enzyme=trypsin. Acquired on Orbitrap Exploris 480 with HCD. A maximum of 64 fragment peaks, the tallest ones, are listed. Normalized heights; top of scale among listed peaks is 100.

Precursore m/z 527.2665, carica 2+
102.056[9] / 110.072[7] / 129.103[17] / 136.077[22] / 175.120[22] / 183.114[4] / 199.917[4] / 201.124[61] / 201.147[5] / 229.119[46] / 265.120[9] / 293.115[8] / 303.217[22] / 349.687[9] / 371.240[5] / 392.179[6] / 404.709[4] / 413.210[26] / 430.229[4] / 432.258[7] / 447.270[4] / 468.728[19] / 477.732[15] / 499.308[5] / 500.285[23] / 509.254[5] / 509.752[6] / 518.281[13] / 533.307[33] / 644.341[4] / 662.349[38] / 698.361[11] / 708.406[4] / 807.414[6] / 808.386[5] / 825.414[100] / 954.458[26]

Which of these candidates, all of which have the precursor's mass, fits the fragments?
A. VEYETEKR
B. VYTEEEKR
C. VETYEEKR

VEYETEKR (A).

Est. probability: 0.99
Peaks accounted for:
mz,ion
825.414,y6+
201.124,a2+
229.119,b2+
662.349,y5+
533.307,y4+
954.458,y7+
413.210,y6++
175.120,y1+
303.217,y2+
136.077,Imm-Y
468.728,y7-H2O++
477.732,y7++
102.056,Imm-E
265.120,int. EY-CO
293.115,int. EY
432.258,y3+
392.179,b3+
808.386,y6-NH3+
644.341,y5-H2O+